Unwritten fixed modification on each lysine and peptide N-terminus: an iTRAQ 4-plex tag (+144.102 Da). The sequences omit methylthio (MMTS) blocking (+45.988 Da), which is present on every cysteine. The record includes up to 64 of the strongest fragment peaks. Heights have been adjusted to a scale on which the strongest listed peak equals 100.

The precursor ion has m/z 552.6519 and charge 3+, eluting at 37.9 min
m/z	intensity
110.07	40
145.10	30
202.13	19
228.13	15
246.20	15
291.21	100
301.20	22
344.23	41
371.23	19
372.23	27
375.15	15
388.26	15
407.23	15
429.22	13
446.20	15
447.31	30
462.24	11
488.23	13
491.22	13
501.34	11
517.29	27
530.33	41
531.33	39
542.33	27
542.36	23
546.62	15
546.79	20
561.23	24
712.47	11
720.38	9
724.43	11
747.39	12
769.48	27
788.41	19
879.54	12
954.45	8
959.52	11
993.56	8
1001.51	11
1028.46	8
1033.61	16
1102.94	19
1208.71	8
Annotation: 110.07 H immonium | 202.13 b1 | 228.13 int. GLG | 291.21 y1 | 344.23 a3 | 372.23 b3 | 447.31 y3 | 530.33 y4-CH4SO | 542.33 b5 | 769.48 b8 | 788.41 y6 | 1001.51 y9
Proposed sequence: GGILGLGGVGHM[Oxidation]GVK (99%)
Modified residues: oxidation on M12
Elemental formula: C67[13C]6H126N20[15N]2O19S
Monoisotopic mass: 1654.9432 Da
Precursor mass error: -5.6 ppm
Bonds covered: 8 of 14
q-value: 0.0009
Stretches of unproven order: G2-I3, L4-G5, G10-M12, G13-V14

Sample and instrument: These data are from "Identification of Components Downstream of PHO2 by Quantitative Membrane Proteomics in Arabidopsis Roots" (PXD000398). The sample comes from Arabidopsis thaliana. Conditions of this sample: material: root; fraction: SCX fraction 48. Proteolysis was carried out with trypsin. Instrument | TripleTOF 5600.